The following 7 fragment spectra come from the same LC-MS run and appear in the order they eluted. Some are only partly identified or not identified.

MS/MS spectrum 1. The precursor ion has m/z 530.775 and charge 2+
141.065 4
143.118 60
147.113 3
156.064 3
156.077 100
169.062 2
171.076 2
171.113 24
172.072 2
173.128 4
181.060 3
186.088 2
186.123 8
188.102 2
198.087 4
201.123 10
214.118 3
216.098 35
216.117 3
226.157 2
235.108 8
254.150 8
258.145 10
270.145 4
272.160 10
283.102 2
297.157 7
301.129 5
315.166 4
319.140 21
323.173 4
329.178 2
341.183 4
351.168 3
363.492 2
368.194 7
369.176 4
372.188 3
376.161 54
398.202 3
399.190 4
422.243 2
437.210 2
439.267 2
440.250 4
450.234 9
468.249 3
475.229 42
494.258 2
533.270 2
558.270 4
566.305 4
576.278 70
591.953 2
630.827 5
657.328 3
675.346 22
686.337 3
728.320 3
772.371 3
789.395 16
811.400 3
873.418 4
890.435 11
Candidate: GLTNVTVGYH
Estimated probability: 0.99
Runners-up: none close
Chemical formula: C47H73N13O15 | Theoretical neutral mass: 1059.5349 Da | Order not fixed by the main ion series: G1-L2
Fragment assignments:
- 143.118: a2
- 156.077: y1
- 171.113: b2
- 173.128: internal VT-CO
- 186.123: internal NV-CO
- 188.102: internal TN-CO
- 198.087: internal TN-H2O
- 201.123: internal VT
- 214.118: internal NV
- 216.098: internal TN
- 254.150: b3-H2O
- 258.145: internal TVG
- 272.160: b3
- 297.157: internal TNV-H2O
- 301.129: y2-H2O
- 315.166: internal TNV
- 319.140: y2
- 368.194: b4-H2O
- 369.176: b4-NH3
- 376.161: y3
- 437.210: y8-NH3^2
- 468.249: b5-NH3
- 475.229: y4
- 558.270: y5-H2O
- 576.278: y5
- 675.346: y6
- 789.395: y7
- 873.418: y8-NH3
- 890.435: y8

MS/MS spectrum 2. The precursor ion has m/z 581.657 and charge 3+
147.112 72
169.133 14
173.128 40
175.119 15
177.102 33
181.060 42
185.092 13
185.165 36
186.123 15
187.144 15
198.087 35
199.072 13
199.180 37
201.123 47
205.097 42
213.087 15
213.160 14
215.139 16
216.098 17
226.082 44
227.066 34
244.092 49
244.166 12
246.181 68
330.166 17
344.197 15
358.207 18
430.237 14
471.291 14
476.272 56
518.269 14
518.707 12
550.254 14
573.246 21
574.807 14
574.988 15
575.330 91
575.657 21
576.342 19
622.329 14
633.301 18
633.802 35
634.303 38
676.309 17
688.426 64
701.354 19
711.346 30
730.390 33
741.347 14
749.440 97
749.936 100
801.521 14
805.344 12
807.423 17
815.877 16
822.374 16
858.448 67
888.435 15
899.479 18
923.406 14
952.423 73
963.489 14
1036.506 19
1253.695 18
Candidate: QDPVRDQTLIVTEVK at M+2
Estimated probability: 0.99
Runners-up: none close
Chemical formula: C75H129N21O26 | Theoretical neutral mass: 1739.9418 Da | Order not fixed by the main ion series: Q1-D2, P3-D6, Q7-T8, T12-E13
Fragment assignments:
- 147.112: y1
- 216.098: a2
- 226.082: b2-H2O
- 227.066: b2-NH3
- 244.092: b2
- 246.181: y2
- 330.166: internal VTE
- 476.272: y4
- 518.269: b9-H2O^2
- 574.807: b10-H2O^2
- 574.988: precursor-H2O^3
- 575.330: y5
- 688.426: y6
- 711.346: b6
- 749.440: y13^2
- 749.936: y13^2+i
- 801.521: y7
- 822.374: b7-NH3
- 923.406: b8-NH3
- 1036.506: b9-NH3

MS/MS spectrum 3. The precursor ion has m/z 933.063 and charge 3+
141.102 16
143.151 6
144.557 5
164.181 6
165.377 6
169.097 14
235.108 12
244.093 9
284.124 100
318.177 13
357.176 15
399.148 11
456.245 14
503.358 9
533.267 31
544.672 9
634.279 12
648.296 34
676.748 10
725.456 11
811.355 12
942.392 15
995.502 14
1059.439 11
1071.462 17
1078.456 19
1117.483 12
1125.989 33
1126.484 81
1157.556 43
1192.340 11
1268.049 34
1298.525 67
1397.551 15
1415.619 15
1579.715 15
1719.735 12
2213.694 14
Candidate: FDPADPYSTSHYSTGVEMYDSQGNK at M+1
Estimated probability: 0.90
Runners-up: none close
Chemical formula: C121H170N30O45S | Theoretical neutral mass: 2795.1657 Da | Order not fixed by the main ion series: F1-D5, P6-Y12, S13-V16, S21-Q22, G23-K25
Fragment assignments:
- 235.108: a2
- 284.124: internal DPA
- 318.177: y3
- 399.148: internal DPAD
- 533.267: y5
- 648.296: y6
- 811.355: y7
- 942.392: y8
- 1071.462: y9
- 1117.483: y20-NH3^2
- 1125.989: y20^2
- 1126.484: y20^2+i
- 1415.619: y13

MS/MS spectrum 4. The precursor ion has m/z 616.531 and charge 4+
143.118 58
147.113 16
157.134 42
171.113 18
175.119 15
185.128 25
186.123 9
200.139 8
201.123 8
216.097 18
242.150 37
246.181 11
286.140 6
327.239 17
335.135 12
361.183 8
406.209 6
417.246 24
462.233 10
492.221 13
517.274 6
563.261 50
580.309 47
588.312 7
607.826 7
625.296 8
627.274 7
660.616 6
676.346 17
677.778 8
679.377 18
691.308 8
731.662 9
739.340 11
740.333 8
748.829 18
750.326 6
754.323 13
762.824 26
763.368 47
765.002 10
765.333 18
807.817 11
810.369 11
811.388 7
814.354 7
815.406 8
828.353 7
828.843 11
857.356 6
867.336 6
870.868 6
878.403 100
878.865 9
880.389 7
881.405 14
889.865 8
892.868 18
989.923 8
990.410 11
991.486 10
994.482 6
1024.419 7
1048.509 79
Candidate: GLTNVTVGYHMSPEMEVYGNVK and a calcium ion in place of two protons (+37.947 Da), position not fixed by the fragments
Estimated probability: 0.40
Runners-up: none close
Fragment assignments:
- 143.118: a2
- 147.113: y1
- 171.113: b2
- 246.181: y2
- 335.135: internal YGN
- 417.246: y4
- 580.309: y5
- 679.377: y6
- 762.824: b14^2
- 765.002: y20^3
- 765.333: y20^3+i
- 828.353: b15^2
- 889.865: y15^2
- 892.868: b16^2
- 989.923: y17^2

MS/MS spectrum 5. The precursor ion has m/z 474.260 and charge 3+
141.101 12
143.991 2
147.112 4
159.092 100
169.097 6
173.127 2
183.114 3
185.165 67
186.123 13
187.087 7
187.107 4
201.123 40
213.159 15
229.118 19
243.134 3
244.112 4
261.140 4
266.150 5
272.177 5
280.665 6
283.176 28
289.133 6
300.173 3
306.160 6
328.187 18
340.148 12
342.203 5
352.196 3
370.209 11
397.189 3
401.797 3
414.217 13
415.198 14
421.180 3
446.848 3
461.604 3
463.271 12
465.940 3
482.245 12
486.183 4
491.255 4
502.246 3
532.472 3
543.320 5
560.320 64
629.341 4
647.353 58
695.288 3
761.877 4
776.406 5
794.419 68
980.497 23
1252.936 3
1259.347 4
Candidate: VIDLWFSPK[+57.0215]MK
Estimated probability: 0.65
Runners-up: VIDLWFSPKMK[+57.0215] (confidence 0.10)
Fragment assignments for the first candidate:
- 147.112: y1
- 159.092: W immonium
- 185.165: a2
- 201.123: internal ID-CO
- 213.159: b2
- 229.118: internal ID
- 280.665: y4^2
- 283.176: internal PK[+57.0215]
- 328.187: b3
- 342.203: internal IDL
- 352.196: internal SPK[+57.0215]-H2O
- 370.209: internal SPK[+57.0215]
- 414.217: internal PK[+57.0215]M
- 415.198: internal DLW
- 463.271: y3
- 482.245: y7-NH3^2
- 560.320: y4
- 629.341: y5-H2O
- 647.353: y5
- 776.406: y6-H2O
- 794.419: y6
- 980.497: y7

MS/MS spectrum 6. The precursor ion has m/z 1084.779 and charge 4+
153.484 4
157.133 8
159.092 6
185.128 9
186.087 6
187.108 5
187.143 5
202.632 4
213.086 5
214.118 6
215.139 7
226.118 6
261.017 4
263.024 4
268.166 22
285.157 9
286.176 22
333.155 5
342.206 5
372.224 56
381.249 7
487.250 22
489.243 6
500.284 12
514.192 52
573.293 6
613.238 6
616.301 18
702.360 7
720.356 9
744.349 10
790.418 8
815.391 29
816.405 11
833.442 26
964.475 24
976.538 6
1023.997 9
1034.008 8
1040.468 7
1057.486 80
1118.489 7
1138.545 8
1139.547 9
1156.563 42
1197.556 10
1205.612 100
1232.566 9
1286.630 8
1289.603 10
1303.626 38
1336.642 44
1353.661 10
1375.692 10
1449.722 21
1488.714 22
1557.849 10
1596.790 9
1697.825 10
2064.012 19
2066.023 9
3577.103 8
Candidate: AITLGQFDQSQGVIGHFTYPDWDVAVNAFVGNAAQEDPQK at M+2
Estimated probability: 0.90
Runners-up: none close
Chemical formula: C195H285N51O62 | Theoretical neutral mass: 4333.0716 Da | Order not fixed by the main ion series: A1-I2, L4-Y19, P20-D21, W22-V26, N27-A28, G31-A33, P38-K40
Fragment assignments:
- 157.133: a2
- 159.092: W immonium
- 185.128: b2
- 186.087: internal GQ
- 187.143: internal IT-CO
- 213.086: internal PD
- 214.118: internal VN
- 215.139: internal IT
- 226.118: internal PQ
- 268.166: b3-H2O
- 285.157: internal QGV
- 286.176: b3
- 333.155: internal GQF
- 372.224: y3
- 381.249: b4-H2O
- 487.250: y4
- 514.192: internal PDWD
- 616.301: y5
- 744.349: y6
- 815.391: y7
- 1023.997: b19-NH3^2
- 1040.468: y10-NH3
- 1057.486: y10
- 1138.545: b21^2
- 1139.547: y11-NH3
- 1156.563: y11
- 1303.626: y12
- 1488.714: y14
- 2064.012: b19

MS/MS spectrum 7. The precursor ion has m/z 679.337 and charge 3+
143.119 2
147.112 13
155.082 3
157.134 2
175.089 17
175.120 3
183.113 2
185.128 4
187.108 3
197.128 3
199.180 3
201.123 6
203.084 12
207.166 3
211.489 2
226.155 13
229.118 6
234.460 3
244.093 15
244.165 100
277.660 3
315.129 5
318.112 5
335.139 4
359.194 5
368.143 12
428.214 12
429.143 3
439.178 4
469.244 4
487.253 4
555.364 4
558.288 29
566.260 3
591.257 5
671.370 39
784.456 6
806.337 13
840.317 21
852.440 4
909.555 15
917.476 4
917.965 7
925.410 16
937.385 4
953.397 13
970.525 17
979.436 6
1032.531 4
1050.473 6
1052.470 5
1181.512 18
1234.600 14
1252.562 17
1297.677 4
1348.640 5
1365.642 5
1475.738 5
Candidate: MADQISDGILDAILAQDPK + a sodium ion in place of a proton (+21.982 Da) (site open)
Estimated probability: 0.90
Runners-up: none close
Fragment assignments:
- 147.112: y1
- 157.134: internal AI-CO
- 175.089: a2
- 183.113: internal IS-H2O
- 185.128: internal AI
- 201.123: internal IS
- 203.084: b2
- 226.155: y2-H2O
- 229.118: internal LD
- 244.093: internal DQ
- 244.165: y2
- 315.129: internal ADQ
- 318.112: b3
- 359.194: y3
- 428.214: internal ADQI
- 429.143: b4-NH3
- 469.244: y4-H2O
- 487.253: y4
- 558.288: y5
- 671.370: y6
- 784.456: y7
- 840.317: b8
- 917.476: y17^2
- 925.410: a9
- 953.397: b9
- 970.525: y9
- 1181.512: b11
- 1252.562: b12
- 1365.642: b13

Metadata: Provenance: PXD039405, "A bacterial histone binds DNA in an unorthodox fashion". Sample conditions: organism: Bdellovibrio bacteriovorus; material: cells; extract: whole cell extract; method: Q Exactive, HCD, 120 min gradient. Digestion of the proteins employed trypsin. Ions fragmented via HCD.